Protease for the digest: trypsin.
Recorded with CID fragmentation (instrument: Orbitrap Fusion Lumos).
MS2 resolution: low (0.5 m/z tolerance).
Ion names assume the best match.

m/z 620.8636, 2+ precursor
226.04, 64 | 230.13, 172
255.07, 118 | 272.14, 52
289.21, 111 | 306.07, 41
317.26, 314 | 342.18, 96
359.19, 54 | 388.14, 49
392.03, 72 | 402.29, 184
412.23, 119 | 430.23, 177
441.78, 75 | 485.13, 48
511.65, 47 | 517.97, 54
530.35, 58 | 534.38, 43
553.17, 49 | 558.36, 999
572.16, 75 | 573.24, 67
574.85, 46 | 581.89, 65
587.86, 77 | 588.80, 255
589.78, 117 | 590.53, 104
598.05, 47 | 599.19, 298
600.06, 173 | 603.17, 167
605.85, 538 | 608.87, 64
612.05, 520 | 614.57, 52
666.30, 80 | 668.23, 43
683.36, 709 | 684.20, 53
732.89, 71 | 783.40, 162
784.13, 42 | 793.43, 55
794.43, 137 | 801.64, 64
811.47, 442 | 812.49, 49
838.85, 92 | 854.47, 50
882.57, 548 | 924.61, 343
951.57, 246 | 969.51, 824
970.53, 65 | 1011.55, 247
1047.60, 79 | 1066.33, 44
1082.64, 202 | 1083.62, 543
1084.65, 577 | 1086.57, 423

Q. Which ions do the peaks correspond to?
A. y2 +PR at 272.14; y3 +S at 359.19; y4 2+ +V at 230.13; y6 +PQ at 683.36; y7 +Q at 811.47; y8 +I at 924.61; b1 +[TMT6plex]-S at 317.26; b2 +I at 430.23; b3 +Q at 558.36; b5 +PQ at 783.40; b6 +V at 882.57; b7 +S at 969.51; y2-NH3 at 255.07; y6-NH3 at 666.30; y7-H2O at 793.43; y7-NH3 at 794.43; b2-H2O at 412.23; b7-H2O at 951.57; a1 at 289.21; a2 at 402.29; a3 at 530.35; y3-NH3 or y6 2+ at 342.18; p-H2O 2+ at 612.05; y6 isotope at 684.20; y7 isotope at 812.49; b7 isotope at 970.53

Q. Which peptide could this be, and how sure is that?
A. [TMT6plex]-SIQPQVSPR (99%)

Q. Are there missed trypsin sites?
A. Zero.

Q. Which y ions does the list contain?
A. y2, y3, y4, y6, y7 and y8.

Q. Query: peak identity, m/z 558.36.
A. The m/z 558.36 peak is b3, meaning the first 3 residues (SIQ), charge 1+.